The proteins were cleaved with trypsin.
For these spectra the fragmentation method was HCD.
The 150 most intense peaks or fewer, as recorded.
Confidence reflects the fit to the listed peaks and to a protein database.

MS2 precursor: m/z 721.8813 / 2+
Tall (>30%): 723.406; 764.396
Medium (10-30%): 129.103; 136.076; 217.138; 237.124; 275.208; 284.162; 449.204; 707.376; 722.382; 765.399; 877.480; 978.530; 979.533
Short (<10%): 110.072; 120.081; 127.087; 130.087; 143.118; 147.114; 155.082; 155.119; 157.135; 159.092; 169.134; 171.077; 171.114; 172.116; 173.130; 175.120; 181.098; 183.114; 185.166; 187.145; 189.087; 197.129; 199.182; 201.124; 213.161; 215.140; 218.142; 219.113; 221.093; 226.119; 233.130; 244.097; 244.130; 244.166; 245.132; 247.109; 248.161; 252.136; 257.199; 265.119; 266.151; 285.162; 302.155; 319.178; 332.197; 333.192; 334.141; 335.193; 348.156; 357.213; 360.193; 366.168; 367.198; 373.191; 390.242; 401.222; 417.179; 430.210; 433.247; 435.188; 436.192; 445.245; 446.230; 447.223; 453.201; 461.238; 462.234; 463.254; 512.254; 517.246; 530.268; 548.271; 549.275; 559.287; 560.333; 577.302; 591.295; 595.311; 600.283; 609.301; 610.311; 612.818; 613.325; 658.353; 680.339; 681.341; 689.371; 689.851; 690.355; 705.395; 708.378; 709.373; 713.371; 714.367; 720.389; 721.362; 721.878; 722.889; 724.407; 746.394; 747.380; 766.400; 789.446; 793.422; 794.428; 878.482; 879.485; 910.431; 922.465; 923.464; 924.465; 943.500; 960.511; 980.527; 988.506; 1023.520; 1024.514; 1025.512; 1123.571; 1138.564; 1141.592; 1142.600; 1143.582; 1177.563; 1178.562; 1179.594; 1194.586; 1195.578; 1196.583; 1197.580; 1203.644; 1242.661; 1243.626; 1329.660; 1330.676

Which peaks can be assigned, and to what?
147.114 y1+, 248.161 y2+, 335.193 y3+, 463.254 y4+, 707.376 y6+, 764.396 y7+, 877.480 y8+, 978.530 y9+, 1141.592 y10+, 1329.660 y12+, 201.124 b2+, 129.103 y1-H2O+, 130.087 y1-NH3+, 445.245 y4-H2O+, 446.230 y4-NH3+, 689.371 y6-H2O+, 690.355 y6-NH3+, 960.511 y9-H2O+, 1123.571 y10-H2O+, 612.818 y11-H2O++, 183.114 b2-H2O+, 284.162 b3-H2O+, 447.223 b4-H2O+, 548.271 b5-H2O+, 173.130 a2+, 713.371 prec-NH3++, 721.878 prec++, 127.087 internal GP-CO, 143.118 internal IG-CO, 155.082 internal GP, 171.077 internal ST-H2O, 171.114 internal IG, 187.145 internal TI-CO, 189.087 internal ST, 197.129 internal TI-H2O, 215.140 internal TI, 237.124 internal TY-CO, 247.109 internal TY-H2O, 265.119 internal TY, 348.156 internal TYT-H2O, 366.168 internal TYT, 373.191 internal PFQ, 430.210 internal GPFQ, 453.201 internal STYT, 120.081 imm. F, 136.076 imm. Y, 549.275 b5-H2O+ isotope, 613.325 y11-H2O++ isotope, 708.378 y6+ isotope, 722.382 prec++ isotope, 722.889 prec++ 2nd isotope, 765.399 y7+ isotope, 766.400 y7+ 2nd isotope, 878.482 y8+ isotope, 879.485 y8+ 2nd isotope, 979.533 y9+ isotope, 1142.600 y10+ isotope

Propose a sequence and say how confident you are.
ISTYTIGPFQSTK
Est. probability: 99%

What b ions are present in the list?
b2.